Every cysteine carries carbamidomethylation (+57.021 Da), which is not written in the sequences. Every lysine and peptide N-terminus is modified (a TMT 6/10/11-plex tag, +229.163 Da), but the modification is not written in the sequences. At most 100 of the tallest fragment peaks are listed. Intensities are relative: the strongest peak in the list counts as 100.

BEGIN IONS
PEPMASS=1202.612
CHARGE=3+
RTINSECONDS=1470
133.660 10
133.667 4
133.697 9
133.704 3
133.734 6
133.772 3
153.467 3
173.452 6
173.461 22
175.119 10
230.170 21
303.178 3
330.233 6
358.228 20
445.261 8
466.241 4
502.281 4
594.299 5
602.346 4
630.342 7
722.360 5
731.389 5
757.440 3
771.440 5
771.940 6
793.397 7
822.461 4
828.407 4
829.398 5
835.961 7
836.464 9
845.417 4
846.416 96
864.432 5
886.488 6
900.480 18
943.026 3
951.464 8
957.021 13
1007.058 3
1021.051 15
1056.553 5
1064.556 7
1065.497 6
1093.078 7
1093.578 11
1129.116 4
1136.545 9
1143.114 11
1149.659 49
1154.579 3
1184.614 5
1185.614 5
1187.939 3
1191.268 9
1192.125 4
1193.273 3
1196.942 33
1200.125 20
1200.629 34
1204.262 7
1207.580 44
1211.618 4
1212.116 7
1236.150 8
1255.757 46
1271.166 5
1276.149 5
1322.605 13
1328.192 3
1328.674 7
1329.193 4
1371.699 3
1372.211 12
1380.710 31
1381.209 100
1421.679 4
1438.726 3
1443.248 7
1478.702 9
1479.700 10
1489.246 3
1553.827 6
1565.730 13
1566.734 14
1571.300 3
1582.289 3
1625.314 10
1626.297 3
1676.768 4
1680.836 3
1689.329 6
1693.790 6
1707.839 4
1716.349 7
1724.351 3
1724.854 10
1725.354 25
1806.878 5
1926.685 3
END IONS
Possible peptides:
#1 QSGQTDPLQKEELQSGVDAANSAAQQYQR 99%
Modifications: only the fixed ones; Theoretical neutral mass: 3604.8123 Da; Share of listed intensity explained: 66%; Taxon: Homo sapiens; Observed mass: 3604.814 Da
Assigned peaks:
| m/z | ion |
|---|---|
| 1381.209 | y23 2+ isotope |
| 846.416 | b6 |
| 1207.580 | y11 |
| 1200.629 | b18 2+ isotope |
| 1196.942 | parent-NH3 3+ |
| 1380.710 | y23 2+ |
| 230.170 | tag ion |
| 1200.125 | b18 2+ |
| 358.228 | b1 |
| 900.480 | b12 2+ |
| 1021.051 | b14 2+ |
| 1566.734 | y15 isotope |
| 1322.605 | y12 |
| 957.021 | b13 2+ |
| 1565.730 | y15 |
| 1093.578 | b16 2+ isotope |
| 1479.700 | y14 isotope |
| 175.119 | y1 |
| 1136.545 | y10 |
| 836.464 | b11 2+ isotope |
| 1478.702 | y14 |
| 951.464 | y8 |
| 445.261 | b2 |
| 1212.116 | y20 2+ isotope |
| 835.961 | b11 2+ |
| 793.397 | y6 |
| 1716.349 | b28 2+ |
| 630.342 | b4 |
| 1093.078 | b16 2+ |
| 771.940 | b10 2+ isotope |
| 1065.497 | y9 |
| 330.233 | a1 |
| 1693.790 | y16 |
| 864.432 | y7 |
| 1185.614 | b9 isotope |
| 594.299 | y4 |
| 731.389 | b5 |
| 1806.878 | y17 |
| 1056.553 | b8 |
| 1271.166 | b20 2+ |
| 1184.614 | b9 |
| 722.360 | y5 |
| 771.440 | b10 2+ |
| 1676.768 | y16-NH3 |
| 502.281 | b3 |
| 1707.839 | b28-NH3 2+ |
| 1211.618 | y20 2+ |
| 602.346 | a4 |
| 828.407 | b6-H2O |
| 1421.679 | y13 |
| 466.241 | y3 |
| 1371.699 | b22 2+ |
| 303.178 | y2 |
| 1328.192 | b21 2+ |

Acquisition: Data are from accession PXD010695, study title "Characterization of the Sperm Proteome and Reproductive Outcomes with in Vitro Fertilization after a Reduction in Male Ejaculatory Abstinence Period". Organism: Homo sapiens. Sample details: material: sperm from semen; clinical group: normal. The peptides come from proteins digested with trypsin. These are HCD spectra acquired on Orbitrap Fusion.